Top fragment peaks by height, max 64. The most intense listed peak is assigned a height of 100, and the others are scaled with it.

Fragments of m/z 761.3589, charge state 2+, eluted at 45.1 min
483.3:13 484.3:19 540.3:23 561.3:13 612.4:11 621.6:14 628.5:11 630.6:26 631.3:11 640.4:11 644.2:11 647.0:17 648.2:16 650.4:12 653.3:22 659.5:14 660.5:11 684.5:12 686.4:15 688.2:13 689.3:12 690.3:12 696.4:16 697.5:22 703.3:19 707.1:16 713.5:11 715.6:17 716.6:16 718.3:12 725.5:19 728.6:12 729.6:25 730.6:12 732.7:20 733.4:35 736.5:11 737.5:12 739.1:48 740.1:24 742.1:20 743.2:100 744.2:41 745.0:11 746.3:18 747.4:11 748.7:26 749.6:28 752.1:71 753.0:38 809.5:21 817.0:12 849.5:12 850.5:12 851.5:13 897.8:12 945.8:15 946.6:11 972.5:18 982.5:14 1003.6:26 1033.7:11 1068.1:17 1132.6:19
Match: FNQC[+57.0215]YGVLGVLDH
Assignment confidence: near certain
Close rivals: none found
Modifications: carbamidomethylation on C4
Calculated monoisotopic mass: 1520.7082 Da
Precursor error: -3.3 ppm
Backbone bonds with an ion: 6 of 12
Termini: one end was not made by the enzyme
Residues whose order the peaks leave open: F1-Q3, G6-V7, V10-H13
Peak annotations:
483.3 y4
540.3 y5 +G
653.3 y6 +L
809.5 y8 +GV
972.5 y9 +Y
1132.6 y10 +C[+57.0215]
982.5 b8
752.1 prec-H2O^2+

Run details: Conditions of this sample: run type: standard; material: synthetic tryptic peptide pool. The mass spectrometer used was Orbitrap Fusion ETD, with CID as the fragmentation method. Low-resolution MS/MS; allow 0.5 m/z on fragment masses. The sample consists of synthetic peptides.